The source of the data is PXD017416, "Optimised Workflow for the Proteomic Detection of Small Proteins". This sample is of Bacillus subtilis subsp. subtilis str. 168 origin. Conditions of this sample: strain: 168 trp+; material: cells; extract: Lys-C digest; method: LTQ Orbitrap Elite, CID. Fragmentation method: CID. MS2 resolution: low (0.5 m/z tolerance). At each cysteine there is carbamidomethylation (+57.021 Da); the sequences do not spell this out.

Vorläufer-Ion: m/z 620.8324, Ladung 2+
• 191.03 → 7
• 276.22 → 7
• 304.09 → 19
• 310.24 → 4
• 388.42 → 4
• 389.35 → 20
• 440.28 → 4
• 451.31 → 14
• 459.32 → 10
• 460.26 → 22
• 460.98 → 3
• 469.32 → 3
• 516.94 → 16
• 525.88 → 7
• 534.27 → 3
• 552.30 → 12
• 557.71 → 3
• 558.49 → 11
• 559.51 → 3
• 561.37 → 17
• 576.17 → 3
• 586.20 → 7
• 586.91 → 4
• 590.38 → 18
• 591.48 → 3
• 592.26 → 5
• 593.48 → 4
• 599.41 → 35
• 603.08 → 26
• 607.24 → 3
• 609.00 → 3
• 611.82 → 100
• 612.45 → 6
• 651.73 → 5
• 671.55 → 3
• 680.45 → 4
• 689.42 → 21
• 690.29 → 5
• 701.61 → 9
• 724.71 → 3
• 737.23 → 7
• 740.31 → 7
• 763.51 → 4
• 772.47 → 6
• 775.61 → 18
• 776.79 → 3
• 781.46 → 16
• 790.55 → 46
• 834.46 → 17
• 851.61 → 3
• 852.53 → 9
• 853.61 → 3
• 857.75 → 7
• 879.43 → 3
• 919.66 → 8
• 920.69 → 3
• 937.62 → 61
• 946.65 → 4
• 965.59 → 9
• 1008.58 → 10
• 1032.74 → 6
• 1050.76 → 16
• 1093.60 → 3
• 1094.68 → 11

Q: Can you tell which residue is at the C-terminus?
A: Lysine, written K.

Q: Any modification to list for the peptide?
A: Yes. The peptide carries the following: carbamylation on the N-terminus.

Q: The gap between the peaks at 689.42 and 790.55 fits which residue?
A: The spacing of 101.13 matches threonine (T), whose residue mass is 101.05.

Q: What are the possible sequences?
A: [+43.0058]-FIFTQTALEK
Confidence: 90%
Other candidates: none found

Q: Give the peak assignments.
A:
b1+ 191.03
b2+ 304.09
y3+ 389.35
b3+ 451.31
y4+ 460.26
y8++ 469.32
y9-H2O++ 516.94
y9++ 525.88
b4-H2O+ 534.27
b4+ 552.30
y5+ 561.37
p-H2O++ 611.82
y6-H2O+ 671.55
b5+ 680.45
y6+ 689.42
y6+ 13C 690.29
b6-H2O+ 763.51
y7-H2O+ 772.47
b6+ 781.46
y7+ 790.55
b7-H2O+ 834.46
b7+ 852.53
b7+ 13C 853.61
y8-H2O+ 919.66
y8-H2O+ 13C 920.69
y8+ 937.62
b8+ 965.59
y9-H2O+ 1032.74
y9+ 1050.76
b9+ 1094.68

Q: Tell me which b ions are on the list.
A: b1, b2, b3, b4, b5, b6, b7, b8 and b9.

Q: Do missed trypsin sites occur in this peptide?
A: None were missed.

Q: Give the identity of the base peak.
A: You are looking at p-H2O++ at m/z 611.82, which corresponds to the whole peptide after loss of water.

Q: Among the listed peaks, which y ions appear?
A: y3, y4, y5, y6, y7, y8 and y9.